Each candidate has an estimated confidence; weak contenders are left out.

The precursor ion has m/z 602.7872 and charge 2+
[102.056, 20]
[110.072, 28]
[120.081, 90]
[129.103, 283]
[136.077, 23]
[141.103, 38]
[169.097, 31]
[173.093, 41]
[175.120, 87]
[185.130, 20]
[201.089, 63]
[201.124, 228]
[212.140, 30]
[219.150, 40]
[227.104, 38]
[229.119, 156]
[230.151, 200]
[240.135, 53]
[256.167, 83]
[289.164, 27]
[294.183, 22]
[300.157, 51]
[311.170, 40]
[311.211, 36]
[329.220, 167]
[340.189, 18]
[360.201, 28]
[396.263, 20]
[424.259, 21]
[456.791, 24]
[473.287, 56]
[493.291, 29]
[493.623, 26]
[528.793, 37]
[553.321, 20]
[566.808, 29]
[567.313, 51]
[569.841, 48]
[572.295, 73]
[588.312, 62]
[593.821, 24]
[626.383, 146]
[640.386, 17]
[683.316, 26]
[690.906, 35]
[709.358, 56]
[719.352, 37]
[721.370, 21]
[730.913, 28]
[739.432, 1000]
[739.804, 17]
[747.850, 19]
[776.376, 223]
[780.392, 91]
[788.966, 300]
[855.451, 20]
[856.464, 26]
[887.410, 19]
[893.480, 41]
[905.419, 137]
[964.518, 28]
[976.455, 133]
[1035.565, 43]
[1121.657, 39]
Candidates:
1. DLAEGMDLANR - 99%
Modified residues: none | Monoisotopic mass: 1203.5554 Da | Share of listed intensity explained: 25% | Source protein: Histidinol dehydrogenase (hisD, A0A8S0X6C4) | Location: 309-319 | Precursor neutral mass: 1203.560 Da | Order not fixed by the main ion series: D1-L2
Ions assigned: 201.124 = a2 | 776.376 = y7 | 229.119 = b2 | 905.419 = y8 | 976.455 = y9 | 175.120 = y1 | 588.312 = y5 | 473.287 = y4 | 300.157 = b3 | 719.352 = y6 | 360.201 = y3 | 289.164 = y2 | 102.056 = imm E | 887.410 = y8-H2O

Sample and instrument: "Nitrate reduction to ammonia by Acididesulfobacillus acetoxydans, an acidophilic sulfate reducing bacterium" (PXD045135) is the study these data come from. Biological source: Acididesulfobacillus acetoxydans. Experimental condition: strain: DSM 29876; material: cells; medium: anoxic basal medium with glycerol and yeast extract; time: mid-exponential phase; treatment: nitrate as electron acceptor (20 mM nitrate). Enzymatic digestion was performed using trypsin. Spectra from Orbitrap Exploris 480, fragmentation method HCD.